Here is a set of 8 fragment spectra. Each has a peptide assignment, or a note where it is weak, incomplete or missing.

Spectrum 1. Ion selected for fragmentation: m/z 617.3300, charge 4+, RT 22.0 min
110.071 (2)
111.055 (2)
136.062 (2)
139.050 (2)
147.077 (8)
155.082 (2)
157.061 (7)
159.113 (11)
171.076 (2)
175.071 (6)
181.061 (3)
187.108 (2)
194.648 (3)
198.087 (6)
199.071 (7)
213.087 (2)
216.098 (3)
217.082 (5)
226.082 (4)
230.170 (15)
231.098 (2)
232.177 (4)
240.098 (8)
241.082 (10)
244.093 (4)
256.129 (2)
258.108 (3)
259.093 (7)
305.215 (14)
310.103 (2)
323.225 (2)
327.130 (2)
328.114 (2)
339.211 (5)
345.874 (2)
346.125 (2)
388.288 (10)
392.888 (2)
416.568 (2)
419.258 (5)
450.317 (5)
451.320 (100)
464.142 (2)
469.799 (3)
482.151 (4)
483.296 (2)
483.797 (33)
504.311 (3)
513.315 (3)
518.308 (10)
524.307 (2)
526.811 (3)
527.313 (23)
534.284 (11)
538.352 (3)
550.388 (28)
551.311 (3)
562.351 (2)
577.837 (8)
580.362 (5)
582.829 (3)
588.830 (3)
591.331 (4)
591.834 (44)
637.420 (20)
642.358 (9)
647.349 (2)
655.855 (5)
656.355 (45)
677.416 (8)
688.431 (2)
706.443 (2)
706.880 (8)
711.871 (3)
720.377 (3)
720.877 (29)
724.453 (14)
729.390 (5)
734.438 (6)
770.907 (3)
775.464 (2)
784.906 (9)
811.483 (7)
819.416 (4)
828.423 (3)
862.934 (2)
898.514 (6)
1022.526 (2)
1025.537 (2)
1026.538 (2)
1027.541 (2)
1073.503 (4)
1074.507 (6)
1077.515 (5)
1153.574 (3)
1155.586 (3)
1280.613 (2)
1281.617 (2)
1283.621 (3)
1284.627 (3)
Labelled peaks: 451.320 -> y1, 550.388 -> y2, 637.420 -> y3, 724.453 -> y4, 811.483 -> y5, 898.514 -> y6, 419.258 -> b1, 534.284 -> b2, 483.797 -> b3^2, 527.313 -> b4^2, 591.834 -> b5^2, 656.355 -> b6^2, 720.877 -> b7^2, 784.906 -> b8^2, 828.423 -> b9^2, 706.443 -> y4-18, 518.308 -> b4-18^2, 582.829 -> b5-18^2, 647.349 -> b6-18^2, 711.871 -> b7-18^2, 819.416 -> b9-18^2, 862.934 -> b10-18^2, 147.077 -> internal-SS-28, 157.061 -> internal-SS-18, 159.113 -> internal-SV-28, 175.071 -> internal-SS, 187.108 -> internal-SV, 198.087 -> internal-QS-18, 199.071 -> internal-SE-18, 216.098 -> internal-QS, 217.082 -> internal-SE, 231.098 -> internal-EE-28, 240.098 -> internal-EQ-18, 241.082 -> internal-EE-18, 258.108 -> internal-EQ, 259.093 -> internal-EE, 328.114 -> internal-SEE-18, 346.125 -> internal-SEE, 305.215 -> whole tag
Peptide call: [TMTpro]-NDK[TMTpro]SEEEQSSSSVK[TMTpro]
P(correct): 0.99
Residues the ladder does not order: none

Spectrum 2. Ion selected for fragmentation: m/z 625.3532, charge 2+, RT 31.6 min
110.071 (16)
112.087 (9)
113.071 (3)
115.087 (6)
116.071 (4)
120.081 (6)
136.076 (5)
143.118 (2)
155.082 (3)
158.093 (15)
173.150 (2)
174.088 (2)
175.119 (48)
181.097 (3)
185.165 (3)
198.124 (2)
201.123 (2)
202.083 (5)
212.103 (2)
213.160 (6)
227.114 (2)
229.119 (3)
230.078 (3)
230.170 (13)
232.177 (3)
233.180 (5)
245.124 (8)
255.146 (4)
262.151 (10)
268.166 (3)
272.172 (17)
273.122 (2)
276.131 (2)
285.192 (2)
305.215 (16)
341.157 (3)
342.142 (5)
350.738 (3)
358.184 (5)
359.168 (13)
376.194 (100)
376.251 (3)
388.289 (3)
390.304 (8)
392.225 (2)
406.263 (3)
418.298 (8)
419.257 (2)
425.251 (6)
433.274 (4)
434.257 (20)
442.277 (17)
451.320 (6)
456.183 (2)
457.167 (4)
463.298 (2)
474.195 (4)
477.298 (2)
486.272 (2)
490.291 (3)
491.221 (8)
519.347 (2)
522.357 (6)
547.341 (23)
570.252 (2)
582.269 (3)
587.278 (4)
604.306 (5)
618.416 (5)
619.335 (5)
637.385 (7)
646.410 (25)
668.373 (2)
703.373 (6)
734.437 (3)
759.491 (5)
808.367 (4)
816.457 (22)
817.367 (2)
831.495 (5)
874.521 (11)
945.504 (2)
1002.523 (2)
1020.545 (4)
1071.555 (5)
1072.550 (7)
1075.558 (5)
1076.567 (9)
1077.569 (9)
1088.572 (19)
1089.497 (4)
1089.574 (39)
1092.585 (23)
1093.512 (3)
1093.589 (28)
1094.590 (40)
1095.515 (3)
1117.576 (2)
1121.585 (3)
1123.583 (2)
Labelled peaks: 175.119 -> y1, 262.151 -> y2, 376.194 -> y3, 491.221 -> y4, 604.306 -> y5, 703.373 -> y6, 816.457 -> y7, 434.257 -> b1, 547.341 -> b2, 646.410 -> b3, 759.491 -> b4, 874.521 -> b5, 158.093 -> y1-17, 245.124 -> y2-17, 358.184 -> y3-18, 359.168 -> y3-17, 474.195 -> y4-17, 587.278 -> y5-17, 406.263 -> a1, 519.347 -> a2, 618.416 -> a3, 174.088 -> internal-NS-28, 185.165 -> internal-LV-28, 201.123 -> internal-LD-28, 202.083 -> internal-NS, 213.160 -> internal-LV, 229.119 -> internal-LD, 230.078 -> internal-DN, 112.087 -> imm. R-17, 305.215 -> whole tag
Peptide call: [TMTpro]-ELVLDNSR
P(correct): 0.99
Residues the ladder does not order: none

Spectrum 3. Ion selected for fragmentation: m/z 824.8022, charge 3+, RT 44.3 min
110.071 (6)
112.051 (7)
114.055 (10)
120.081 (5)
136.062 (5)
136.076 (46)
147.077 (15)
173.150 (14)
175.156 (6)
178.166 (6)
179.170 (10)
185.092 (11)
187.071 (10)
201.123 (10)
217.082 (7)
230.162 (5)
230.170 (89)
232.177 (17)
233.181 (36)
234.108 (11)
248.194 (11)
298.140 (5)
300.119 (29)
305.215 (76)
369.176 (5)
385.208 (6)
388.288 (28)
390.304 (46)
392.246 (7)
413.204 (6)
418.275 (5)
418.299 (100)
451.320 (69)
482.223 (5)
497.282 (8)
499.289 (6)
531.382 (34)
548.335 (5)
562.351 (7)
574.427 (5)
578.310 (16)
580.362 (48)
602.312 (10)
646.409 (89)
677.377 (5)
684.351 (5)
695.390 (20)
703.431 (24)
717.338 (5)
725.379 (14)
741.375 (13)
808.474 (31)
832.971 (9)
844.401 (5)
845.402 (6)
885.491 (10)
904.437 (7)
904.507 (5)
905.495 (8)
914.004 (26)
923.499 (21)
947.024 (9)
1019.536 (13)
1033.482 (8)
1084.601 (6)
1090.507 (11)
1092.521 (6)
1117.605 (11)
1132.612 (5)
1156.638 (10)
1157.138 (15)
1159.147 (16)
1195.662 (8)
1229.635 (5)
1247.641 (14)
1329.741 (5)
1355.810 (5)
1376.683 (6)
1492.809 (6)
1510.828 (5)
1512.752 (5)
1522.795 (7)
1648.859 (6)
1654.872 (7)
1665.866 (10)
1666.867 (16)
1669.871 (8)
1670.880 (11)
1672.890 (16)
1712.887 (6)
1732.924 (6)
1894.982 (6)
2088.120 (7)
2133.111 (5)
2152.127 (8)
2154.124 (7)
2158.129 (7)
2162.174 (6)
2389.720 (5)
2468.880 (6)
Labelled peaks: 451.320 -> y1, 580.362 -> y2, 695.390 -> y3, 808.474 -> y4, 923.499 -> y5, 1355.810 -> y6, 885.491 -> y10^2, 914.004 -> y11^2, 418.299 -> b1, 531.382 -> b2, 646.409 -> b3, 703.431 -> b4, 1117.605 -> b8, 832.971 -> b10^2, 947.024 -> b12^2, 562.351 -> y2-18, 677.377 -> y3-18, 905.495 -> y5-18, 1019.536 -> y13-17^2, 390.304 -> a1, 305.215 -> whole tag
Peptide call: [TMTpro]-LLDGPSTEK[TMTpro]DLDEK[TMTpro]
P(correct): 0.99
Residues the ladder does not order: P5-E8

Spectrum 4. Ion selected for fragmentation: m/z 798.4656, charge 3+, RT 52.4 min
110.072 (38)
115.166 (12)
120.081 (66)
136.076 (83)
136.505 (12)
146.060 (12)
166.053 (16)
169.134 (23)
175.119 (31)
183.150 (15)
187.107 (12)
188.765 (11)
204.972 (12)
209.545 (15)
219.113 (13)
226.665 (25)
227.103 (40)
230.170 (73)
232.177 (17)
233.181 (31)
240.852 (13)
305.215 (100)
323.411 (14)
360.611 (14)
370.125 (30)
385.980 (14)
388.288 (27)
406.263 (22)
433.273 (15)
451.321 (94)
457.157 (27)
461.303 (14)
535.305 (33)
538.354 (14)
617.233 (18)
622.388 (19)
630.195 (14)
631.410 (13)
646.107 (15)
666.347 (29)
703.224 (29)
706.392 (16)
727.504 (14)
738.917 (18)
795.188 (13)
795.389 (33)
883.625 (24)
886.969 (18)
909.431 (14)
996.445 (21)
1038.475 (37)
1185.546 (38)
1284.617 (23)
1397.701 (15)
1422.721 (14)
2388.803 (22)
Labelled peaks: 451.321 -> y1, 883.625 -> y2, 406.263 -> b1, 535.305 -> b2, 666.347 -> b3, 795.389 -> b4, 909.431 -> b5, 1038.475 -> b6, 1185.546 -> b7, 1284.617 -> b8, 1397.701 -> b9, 120.081 -> imm. F, 305.215 -> whole tag
Peptide call: [TMTpro]-TEMENEFVLIK[TMTpro]K[TMTpro]
P(correct): 0.99
Residues the ladder does not order: none

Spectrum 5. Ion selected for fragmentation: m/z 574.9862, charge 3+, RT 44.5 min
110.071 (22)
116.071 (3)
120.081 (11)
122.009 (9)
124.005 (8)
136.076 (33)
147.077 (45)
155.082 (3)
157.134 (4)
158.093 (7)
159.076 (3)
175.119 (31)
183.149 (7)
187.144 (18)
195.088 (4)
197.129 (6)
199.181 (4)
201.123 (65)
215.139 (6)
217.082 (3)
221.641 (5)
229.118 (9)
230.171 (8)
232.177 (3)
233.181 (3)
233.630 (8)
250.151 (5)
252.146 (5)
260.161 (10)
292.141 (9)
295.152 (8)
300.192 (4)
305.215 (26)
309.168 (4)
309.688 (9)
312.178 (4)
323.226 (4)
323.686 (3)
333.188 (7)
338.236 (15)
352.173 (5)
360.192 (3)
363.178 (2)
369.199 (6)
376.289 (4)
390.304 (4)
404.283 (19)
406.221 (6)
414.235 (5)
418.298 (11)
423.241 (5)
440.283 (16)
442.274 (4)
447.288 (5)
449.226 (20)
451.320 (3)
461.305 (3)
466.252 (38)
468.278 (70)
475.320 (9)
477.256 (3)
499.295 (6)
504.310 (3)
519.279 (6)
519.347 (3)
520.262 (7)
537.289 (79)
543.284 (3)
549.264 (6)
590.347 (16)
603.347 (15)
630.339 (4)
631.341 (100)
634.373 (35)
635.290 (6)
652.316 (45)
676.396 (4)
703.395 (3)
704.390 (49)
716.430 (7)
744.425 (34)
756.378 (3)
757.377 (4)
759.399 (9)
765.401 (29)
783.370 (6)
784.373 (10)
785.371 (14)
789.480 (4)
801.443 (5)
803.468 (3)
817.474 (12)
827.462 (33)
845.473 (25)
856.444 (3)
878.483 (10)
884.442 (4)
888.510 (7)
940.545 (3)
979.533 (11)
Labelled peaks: 175.119 -> y1, 312.178 -> y2, 369.199 -> y3, 466.252 -> y4, 233.630 -> y4^2, 537.289 -> y5, 652.316 -> y6, 765.401 -> y7, 878.483 -> y8, 979.533 -> y9, 468.278 -> b1, 631.341 -> b2, 744.425 -> b3, 845.473 -> b4, 158.093 -> y1-17, 295.152 -> y2-17, 352.173 -> y3-17, 449.226 -> y4-17, 520.262 -> y5-17, 635.290 -> y6-17, 827.462 -> b4-18, 940.545 -> b5-18, 440.283 -> a1, 603.347 -> a2, 716.430 -> a3, 817.474 -> a4, 155.082 -> internal-PG, 187.144 -> internal-IT-28, 195.088 -> internal-GH, 197.129 -> internal-IT-18, 201.123 -> internal-ID-28, 215.139 -> internal-IT, 229.118 -> internal-ID, 292.141 -> internal-PGH, 363.178 -> internal-APGH, 110.071 -> imm. H, 136.076 -> imm. Y, 305.215 -> whole tag
Peptide call: [TMTpro]-YYITIIDAPGHR
P(correct): 0.99
Residues the ladder does not order: none

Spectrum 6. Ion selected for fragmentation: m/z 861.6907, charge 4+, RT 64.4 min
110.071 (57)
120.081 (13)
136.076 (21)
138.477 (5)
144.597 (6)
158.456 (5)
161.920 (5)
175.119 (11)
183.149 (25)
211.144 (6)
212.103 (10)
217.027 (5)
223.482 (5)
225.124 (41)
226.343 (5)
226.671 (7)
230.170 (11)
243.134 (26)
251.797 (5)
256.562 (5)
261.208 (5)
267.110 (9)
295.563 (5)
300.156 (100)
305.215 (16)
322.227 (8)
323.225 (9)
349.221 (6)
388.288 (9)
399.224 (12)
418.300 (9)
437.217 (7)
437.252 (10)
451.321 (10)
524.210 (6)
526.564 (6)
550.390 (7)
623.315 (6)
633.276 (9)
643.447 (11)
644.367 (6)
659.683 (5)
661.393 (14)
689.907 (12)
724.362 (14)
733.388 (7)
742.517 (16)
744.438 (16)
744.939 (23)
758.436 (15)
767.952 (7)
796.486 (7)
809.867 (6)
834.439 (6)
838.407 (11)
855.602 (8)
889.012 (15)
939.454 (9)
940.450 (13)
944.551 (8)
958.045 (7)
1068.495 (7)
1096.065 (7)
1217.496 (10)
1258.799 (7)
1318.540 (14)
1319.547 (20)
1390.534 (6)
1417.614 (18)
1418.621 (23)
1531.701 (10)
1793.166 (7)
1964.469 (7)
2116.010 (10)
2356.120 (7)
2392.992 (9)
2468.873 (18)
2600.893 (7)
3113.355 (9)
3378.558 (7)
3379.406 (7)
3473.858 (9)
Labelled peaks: 175.119 -> y1, 437.252 -> y3, 623.315 -> y5, 724.362 -> y6, 838.407 -> y7, 939.454 -> y8, 1068.495 -> y9, 1217.496 -> y10, 1318.540 -> y11, 1417.614 -> y12, 243.134 -> b2, 300.156 -> b3, 399.224 -> b4, 889.012 -> b14^2, 225.124 -> b2-18, 437.217 -> internal-EGHI, 643.447 -> internal-PIK[TMTpro], 742.517 -> internal-VPIK[TMTpro], 855.602 -> internal-PIK[TMTpro]VL, 110.071 -> imm. H, 136.076 -> imm. Y, 305.215 -> whole tag, 1319.547 -> y11 isotope, 1418.621 -> y12 isotope
Peptide call: [Acetyl]-SIGVPIK[TMTpro]VLHEAEGHIVTC[Methylthio]ETNTGEVYR
P(correct): 0.99
Residues the ladder does not order: S1-I2, P5-G14, H15-I16, G24-E25, V26-Y27

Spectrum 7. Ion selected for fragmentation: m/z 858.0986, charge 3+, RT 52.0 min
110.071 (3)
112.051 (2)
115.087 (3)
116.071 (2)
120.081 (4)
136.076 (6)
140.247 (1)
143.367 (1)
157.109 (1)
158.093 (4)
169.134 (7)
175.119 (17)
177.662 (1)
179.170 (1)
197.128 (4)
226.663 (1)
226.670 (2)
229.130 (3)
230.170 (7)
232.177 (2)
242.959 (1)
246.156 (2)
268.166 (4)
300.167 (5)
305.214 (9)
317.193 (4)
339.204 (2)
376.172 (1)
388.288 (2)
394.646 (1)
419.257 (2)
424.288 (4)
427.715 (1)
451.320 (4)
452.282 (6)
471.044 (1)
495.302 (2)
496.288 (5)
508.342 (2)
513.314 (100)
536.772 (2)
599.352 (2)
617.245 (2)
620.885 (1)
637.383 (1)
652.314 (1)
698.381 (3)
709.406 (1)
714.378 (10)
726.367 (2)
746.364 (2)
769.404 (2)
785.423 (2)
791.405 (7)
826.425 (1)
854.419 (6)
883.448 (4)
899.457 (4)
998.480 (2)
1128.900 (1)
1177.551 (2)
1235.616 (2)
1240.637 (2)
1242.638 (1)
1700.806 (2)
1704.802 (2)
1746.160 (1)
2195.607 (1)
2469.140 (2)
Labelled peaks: 175.119 -> y1, 246.156 -> y2, 317.193 -> y3, 513.314 -> y5, 791.405 -> y7, 698.381 -> y10^2, 452.282 -> b1, 599.352 -> b2, 714.378 -> b3, 785.423 -> b4, 899.457 -> b5, 1177.551 -> b7, 157.109 -> y1-18, 158.093 -> y1-17, 229.130 -> y2-17, 300.167 -> y3-17, 496.288 -> y5-17, 424.288 -> a1, 169.134 -> internal-PV-28, 197.128 -> internal-PV, 268.166 -> internal-PVA, 339.204 -> internal-PVAA, 826.425 -> internal-K[TMTpro]DYD, 120.081 -> imm. F, 136.076 -> imm. Y, 305.214 -> whole tag
Peptide call: [TMTpro]-FFDANYDGK[TMTpro]DYDPVAAR
P(correct): 0.99
Residues the ladder does not order: Y6-D7, G8-D10, Y11-D12, P13-V14

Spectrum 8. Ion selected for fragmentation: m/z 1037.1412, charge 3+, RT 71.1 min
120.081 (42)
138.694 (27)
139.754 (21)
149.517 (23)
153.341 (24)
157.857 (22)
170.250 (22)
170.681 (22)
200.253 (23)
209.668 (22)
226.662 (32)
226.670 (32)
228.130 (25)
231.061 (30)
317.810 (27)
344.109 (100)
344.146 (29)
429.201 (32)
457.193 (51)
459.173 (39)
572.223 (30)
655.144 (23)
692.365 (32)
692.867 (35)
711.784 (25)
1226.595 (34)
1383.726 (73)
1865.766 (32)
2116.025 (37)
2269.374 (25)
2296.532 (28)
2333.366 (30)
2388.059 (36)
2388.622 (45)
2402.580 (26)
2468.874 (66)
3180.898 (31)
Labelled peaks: 1383.726 -> y9, 692.365 -> y9^2, 344.109 -> b3, 457.193 -> b4, 572.223 -> b5, 429.201 -> a4, 344.146 -> internal-DDL, 459.173 -> internal-DDLD, 120.081 -> imm. F, 692.867 -> y9^2 isotope
Peptide call: [Acetyl]-ADDLDFETGDAGASATFPMQC[Methylthio]SALRK[TMTpro]
P(correct): 0.60

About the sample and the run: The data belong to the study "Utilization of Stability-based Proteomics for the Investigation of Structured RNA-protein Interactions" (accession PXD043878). Sample species: Homo sapiens. Conditions of this sample: strain: LNCaP; material: nuclear lysate. Protein digestion was performed with trypsin. The instrument in this experiment was Orbitrap Exploris 480; ions were fragmented by HCD.